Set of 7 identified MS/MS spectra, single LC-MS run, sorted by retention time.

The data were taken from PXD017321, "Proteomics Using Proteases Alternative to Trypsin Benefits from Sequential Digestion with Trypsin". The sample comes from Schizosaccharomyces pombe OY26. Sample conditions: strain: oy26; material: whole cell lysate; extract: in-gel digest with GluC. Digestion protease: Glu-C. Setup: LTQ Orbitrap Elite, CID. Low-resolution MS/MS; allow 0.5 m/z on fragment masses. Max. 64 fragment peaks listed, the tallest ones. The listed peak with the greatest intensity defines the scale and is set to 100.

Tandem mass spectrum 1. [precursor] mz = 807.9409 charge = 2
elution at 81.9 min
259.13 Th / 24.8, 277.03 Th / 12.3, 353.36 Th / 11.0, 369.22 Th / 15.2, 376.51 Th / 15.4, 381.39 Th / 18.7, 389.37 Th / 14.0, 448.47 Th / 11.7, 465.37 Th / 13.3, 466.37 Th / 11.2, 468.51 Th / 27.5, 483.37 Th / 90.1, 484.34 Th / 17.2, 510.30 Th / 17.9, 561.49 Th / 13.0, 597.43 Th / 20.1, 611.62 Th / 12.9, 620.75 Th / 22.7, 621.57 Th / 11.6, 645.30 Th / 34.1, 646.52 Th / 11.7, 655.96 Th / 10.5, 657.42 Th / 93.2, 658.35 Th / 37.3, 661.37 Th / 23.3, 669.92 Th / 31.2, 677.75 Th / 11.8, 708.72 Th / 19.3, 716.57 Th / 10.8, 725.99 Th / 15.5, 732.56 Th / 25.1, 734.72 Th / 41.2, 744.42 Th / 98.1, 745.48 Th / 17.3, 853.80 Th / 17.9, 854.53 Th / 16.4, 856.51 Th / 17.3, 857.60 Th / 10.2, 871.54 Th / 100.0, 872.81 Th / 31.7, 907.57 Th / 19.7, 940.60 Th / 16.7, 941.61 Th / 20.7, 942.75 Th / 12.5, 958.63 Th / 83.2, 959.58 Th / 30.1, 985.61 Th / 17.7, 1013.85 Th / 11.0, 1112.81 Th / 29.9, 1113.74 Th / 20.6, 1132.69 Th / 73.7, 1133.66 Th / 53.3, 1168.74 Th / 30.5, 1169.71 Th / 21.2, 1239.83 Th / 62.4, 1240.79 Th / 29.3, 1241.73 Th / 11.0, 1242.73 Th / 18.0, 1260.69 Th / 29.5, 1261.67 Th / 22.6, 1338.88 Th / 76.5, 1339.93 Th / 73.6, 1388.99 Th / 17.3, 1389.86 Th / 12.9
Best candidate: LLKQPQYSPLAVEE
Match confidence: secure
Modified residues: none
Cleavages seen: 9 of 13
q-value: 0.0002
Neutral mass: 1613.867 Da
Residues whose order the peaks leave open: L1-K3, P5-Q6, P9-L10
Ions assigned:
m/z 259.13: y2-H2O
m/z 277.03: y2
m/z 465.37: b4-H2O
m/z 483.37: b4
m/z 484.34: b4 M+1
m/z 657.42: y6
m/z 658.35: y6 M+1
m/z 669.92: b12++
m/z 734.72: b13++
m/z 744.42: y7
m/z 745.48: y7 M+1
m/z 854.53: b7-NH3
m/z 871.54: b7
m/z 907.57: y8
m/z 940.60: b8-H2O
m/z 941.61: b8-NH3
m/z 942.75: b8-NH3 M+1
m/z 958.63: b8
m/z 959.58: b8 M+1
m/z 1132.69: y10
m/z 1133.66: y10 M+1
m/z 1168.74: b10
m/z 1169.71: b10 M+1
m/z 1239.83: b11
m/z 1240.79: b11 M+1
m/z 1260.69: y11
m/z 1261.67: y11 M+1
m/z 1338.88: b12
m/z 1339.93: b12 M+1

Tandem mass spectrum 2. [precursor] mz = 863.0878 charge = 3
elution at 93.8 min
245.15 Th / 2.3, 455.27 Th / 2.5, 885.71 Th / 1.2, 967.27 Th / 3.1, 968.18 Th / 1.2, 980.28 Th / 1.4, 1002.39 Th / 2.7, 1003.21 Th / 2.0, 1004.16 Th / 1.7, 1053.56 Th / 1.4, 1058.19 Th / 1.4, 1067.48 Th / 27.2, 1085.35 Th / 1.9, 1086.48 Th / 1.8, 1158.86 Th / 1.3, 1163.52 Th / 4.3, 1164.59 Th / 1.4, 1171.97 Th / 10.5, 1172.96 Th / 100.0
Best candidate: SSPSKNLHGC[+57.0215]PLSFSLGYAEPLPE
Match confidence: probable
Modified residues: carbamidomethylation on C10
Cleavages seen: 4 of 23
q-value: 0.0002
Neutral mass: 2586.242 Da
Residues whose order the peaks leave open: S1-Y18, P21-L22, P23-E24
Ions assigned:
m/z 245.15: y2
m/z 455.27: y4
m/z 967.27: b18++
m/z 1002.39: b19++
m/z 1067.48: b20++
m/z 1171.97: b22++

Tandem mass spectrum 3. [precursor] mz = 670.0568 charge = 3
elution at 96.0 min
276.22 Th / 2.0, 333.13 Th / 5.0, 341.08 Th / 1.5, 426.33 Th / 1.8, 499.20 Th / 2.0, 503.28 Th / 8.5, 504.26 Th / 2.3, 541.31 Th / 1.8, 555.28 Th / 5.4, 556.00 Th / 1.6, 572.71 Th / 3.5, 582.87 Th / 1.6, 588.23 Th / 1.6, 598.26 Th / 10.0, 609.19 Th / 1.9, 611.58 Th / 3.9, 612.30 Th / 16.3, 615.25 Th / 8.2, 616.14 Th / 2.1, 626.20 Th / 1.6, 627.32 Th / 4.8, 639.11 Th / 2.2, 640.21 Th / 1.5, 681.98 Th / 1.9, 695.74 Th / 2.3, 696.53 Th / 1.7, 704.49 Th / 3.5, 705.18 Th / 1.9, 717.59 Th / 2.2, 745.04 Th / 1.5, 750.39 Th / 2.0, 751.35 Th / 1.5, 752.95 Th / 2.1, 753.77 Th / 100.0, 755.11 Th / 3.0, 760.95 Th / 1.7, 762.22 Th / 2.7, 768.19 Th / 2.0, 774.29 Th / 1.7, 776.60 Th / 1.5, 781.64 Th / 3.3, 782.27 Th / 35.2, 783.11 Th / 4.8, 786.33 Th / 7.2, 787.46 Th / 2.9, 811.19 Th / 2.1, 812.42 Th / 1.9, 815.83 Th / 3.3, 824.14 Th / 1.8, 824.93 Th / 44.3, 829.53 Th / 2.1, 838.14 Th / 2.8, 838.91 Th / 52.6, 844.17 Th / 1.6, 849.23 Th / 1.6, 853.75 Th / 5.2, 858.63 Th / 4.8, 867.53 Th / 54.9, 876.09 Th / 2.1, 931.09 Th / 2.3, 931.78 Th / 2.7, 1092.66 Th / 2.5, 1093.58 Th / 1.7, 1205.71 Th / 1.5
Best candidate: [+42.0106]-SATRRIVLGLIPADGIGKE
Match confidence: secure
Modified residues: acetylation on the N-terminus
Cleavages seen: 5 of 18
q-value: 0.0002
Neutral mass: 2007.149 Da
Residues whose order the peaks leave open: S1-L10, P12-D14, G17-E19
Ions assigned:
m/z 333.13: y3
m/z 503.28: y5
m/z 504.26: y5 M+1
m/z 555.28: b10++
m/z 612.30: b11++
m/z 615.25: b18-H2O+++
m/z 753.77: b14++
m/z 782.27: b15++
m/z 786.33: y8
m/z 787.46: y8 M+1
m/z 829.53: b16-H2O++
m/z 838.91: b16++
m/z 1092.66: b10-NH3
m/z 1093.58: b10-NH3 M+1

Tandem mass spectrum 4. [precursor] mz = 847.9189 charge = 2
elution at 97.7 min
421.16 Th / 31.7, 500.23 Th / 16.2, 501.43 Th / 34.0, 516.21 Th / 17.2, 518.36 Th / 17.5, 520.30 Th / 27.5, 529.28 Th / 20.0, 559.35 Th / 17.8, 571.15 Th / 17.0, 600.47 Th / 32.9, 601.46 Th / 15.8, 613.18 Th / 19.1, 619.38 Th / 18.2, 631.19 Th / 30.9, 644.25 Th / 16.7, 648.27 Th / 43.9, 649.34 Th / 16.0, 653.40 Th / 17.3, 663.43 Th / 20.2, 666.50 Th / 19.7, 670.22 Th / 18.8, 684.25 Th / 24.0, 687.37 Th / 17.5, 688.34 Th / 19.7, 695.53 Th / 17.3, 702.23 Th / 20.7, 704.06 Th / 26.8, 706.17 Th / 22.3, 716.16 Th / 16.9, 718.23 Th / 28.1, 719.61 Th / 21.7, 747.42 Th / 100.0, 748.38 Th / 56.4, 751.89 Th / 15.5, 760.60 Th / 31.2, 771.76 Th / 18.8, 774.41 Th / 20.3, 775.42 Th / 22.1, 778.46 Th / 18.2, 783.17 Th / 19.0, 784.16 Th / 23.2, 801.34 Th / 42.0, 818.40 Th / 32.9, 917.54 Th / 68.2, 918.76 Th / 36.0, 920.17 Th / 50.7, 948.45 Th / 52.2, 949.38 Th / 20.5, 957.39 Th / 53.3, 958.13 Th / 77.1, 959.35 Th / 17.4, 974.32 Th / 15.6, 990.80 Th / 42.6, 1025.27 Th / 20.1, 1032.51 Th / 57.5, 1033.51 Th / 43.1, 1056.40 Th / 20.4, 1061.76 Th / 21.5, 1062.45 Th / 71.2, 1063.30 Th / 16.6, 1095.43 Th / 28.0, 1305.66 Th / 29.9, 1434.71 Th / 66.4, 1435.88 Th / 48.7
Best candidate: VKVC[+57.0215]LFVADGTDEIE
Match confidence: secure
Modified residues: carbamidomethylation on C4
Cleavages seen: 7 of 14
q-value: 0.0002
Neutral mass: 1693.823 Da
Residues whose order the peaks leave open: V1-L5, V7-A8, G10-D12
Ions assigned:
m/z 600.47: b5
m/z 601.46: b5 M+1
m/z 653.40: b12++
m/z 663.43: y6
m/z 747.42: b6
m/z 748.38: b6 M+1
m/z 774.41: b14++
m/z 778.46: y7
m/z 917.54: b8
m/z 948.45: y9
m/z 949.38: y9 M+1
m/z 1032.51: b9
m/z 1033.51: b9 M+1
m/z 1095.43: y10
m/z 1305.66: b12
m/z 1434.71: b13
m/z 1435.88: b13 M+1

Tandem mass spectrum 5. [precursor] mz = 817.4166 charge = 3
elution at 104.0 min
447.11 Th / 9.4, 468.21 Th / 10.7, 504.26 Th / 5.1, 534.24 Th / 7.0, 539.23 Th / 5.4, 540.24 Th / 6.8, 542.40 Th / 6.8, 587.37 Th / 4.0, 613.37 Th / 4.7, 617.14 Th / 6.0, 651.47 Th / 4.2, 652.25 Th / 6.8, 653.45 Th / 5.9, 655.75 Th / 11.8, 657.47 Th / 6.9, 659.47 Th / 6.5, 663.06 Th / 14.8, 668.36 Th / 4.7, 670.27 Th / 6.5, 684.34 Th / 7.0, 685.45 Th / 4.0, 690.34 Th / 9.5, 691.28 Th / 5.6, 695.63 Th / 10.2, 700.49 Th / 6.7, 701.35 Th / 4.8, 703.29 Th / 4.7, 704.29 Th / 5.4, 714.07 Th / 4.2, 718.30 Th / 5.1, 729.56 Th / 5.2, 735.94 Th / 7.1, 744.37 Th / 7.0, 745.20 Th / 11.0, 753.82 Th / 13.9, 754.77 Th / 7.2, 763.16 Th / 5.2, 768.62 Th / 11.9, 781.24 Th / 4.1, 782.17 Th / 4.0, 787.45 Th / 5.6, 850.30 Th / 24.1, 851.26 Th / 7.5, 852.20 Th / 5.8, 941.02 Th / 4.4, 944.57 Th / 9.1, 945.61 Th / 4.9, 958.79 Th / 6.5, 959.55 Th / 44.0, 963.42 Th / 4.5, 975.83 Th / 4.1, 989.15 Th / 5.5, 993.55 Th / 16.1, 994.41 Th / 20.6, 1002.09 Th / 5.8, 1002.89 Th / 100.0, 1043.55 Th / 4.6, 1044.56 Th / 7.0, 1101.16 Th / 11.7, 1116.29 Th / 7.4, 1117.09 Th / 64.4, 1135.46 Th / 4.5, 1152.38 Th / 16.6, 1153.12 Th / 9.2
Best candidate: TKNIQVLFVC[+57.0215]LGNIC[+57.0215]RSPMAE
Match confidence: secure
Modified residues: carbamidomethylation on C10 and carbamidomethylation on C15
Cleavages seen: 9 of 20
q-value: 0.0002
Neutral mass: 2449.228 Da
Residues whose order the peaks leave open: T1-V6, L7-F8, C10-N13, P18-A20
Ions assigned:
m/z 447.11: y4
m/z 534.24: y5
m/z 684.34: b6
m/z 685.45: b6 M+1
m/z 690.34: y6
m/z 691.28: y6 M+1
m/z 704.29: y12++
m/z 744.37: b13++
m/z 753.82: y13++
m/z 768.62: b20+++
m/z 850.30: y7
m/z 851.26: y7 M+1
m/z 944.57: b8
m/z 945.61: b8 M+1
m/z 963.42: y8
m/z 993.55: b17-H2O++
m/z 1002.89: b17++
m/z 1043.55: b9
m/z 1152.38: b20++

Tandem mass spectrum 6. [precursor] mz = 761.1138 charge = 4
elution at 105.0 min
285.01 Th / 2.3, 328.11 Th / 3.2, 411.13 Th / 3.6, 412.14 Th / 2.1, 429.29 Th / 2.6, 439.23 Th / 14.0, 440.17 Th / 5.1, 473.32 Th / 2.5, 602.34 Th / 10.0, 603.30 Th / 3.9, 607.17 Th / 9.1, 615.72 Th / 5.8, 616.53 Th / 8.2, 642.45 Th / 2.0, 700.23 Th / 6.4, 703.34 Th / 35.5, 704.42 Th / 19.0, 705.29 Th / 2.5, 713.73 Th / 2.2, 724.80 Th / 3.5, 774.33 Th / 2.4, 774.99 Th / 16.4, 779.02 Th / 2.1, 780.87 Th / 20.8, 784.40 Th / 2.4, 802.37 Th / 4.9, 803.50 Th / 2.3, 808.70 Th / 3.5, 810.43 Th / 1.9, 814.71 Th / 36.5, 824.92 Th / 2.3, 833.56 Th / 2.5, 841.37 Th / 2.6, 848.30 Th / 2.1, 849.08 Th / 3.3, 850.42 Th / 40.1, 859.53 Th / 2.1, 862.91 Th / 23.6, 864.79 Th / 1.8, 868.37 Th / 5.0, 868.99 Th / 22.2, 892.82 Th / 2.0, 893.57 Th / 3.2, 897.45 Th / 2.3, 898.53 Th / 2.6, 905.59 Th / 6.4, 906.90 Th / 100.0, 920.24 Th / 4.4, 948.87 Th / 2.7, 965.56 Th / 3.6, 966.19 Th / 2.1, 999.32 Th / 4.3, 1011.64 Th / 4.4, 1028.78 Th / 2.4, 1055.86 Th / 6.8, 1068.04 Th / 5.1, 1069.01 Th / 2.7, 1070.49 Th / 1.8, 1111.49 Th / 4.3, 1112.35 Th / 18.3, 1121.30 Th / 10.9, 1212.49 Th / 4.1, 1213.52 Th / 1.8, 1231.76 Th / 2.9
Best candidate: GDAKQMDYALNHVLAALPDDTVTYPGHE
Match confidence: probable
Modified residues: none
Cleavages seen: 8 of 27
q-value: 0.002
Neutral mass: 3040.426 Da
Residues whose order the peaks leave open: G1-L14, A16-L17, P18-T21, P25-G26, H27-E28
Ions assigned:
m/z 285.01: y2
m/z 439.23: y4
m/z 440.17: y4 M+1
m/z 602.34: y5
m/z 603.30: y5 M+1
m/z 703.34: y6
m/z 704.42: y6 M+1
m/z 779.02: b14++
m/z 780.87: b22+++
m/z 784.40: y7-H2O
m/z 802.37: y7
m/z 803.50: y7 M+1
m/z 814.71: b15++
m/z 906.90: b17++

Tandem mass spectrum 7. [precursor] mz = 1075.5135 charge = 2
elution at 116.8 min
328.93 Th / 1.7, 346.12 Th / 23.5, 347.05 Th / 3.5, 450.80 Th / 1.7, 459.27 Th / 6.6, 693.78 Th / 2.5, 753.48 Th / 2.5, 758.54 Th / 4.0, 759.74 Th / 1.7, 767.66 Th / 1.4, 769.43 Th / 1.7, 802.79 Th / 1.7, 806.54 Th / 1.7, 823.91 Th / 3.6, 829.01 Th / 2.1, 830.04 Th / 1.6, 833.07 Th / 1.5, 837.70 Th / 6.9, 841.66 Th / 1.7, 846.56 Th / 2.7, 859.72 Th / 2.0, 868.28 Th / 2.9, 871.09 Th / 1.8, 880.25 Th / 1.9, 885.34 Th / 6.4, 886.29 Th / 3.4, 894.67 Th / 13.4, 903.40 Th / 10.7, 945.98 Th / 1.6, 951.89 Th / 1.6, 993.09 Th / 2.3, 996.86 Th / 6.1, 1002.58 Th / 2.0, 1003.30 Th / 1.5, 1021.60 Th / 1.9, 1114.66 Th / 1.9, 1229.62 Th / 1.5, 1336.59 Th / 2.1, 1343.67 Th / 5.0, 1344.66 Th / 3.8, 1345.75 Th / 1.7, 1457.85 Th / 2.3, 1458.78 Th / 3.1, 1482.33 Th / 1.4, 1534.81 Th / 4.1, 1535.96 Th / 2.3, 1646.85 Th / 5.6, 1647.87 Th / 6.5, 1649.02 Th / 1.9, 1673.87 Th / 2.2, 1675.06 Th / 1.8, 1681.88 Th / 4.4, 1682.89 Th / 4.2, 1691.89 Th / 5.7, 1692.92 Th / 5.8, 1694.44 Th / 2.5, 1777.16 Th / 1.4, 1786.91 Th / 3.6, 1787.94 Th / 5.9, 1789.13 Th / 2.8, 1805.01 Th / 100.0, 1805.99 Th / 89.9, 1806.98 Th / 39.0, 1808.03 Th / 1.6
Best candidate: ASPNVFGTFDHGINSFIPTE
Match confidence: secure
Modified residues: none
Cleavages seen: 7 of 19
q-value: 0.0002
Neutral mass: 2149.012 Da
Residues whose order the peaks leave open: A1-S2, P3-V5, G7-I13, S15-F16, P18-E20
Ions assigned:
m/z 346.12: y3
m/z 459.27: y4
m/z 846.56: b16++
m/z 894.67: b17-NH3++
m/z 996.86: y18++
m/z 1343.67: b13
m/z 1344.66: b13 M+1
m/z 1457.85: b14
m/z 1534.81: y14
m/z 1535.96: y14 M+1
m/z 1673.87: b16-H2O
m/z 1675.06: b16-H2O M+1
m/z 1681.88: y15
m/z 1682.89: y15 M+1
m/z 1691.89: b16
m/z 1692.92: b16 M+1
m/z 1786.91: b17-H2O
m/z 1787.94: b17-NH3
m/z 1789.13: b17-NH3 M+1
m/z 1805.01: b17
m/z 1805.99: b17 M+1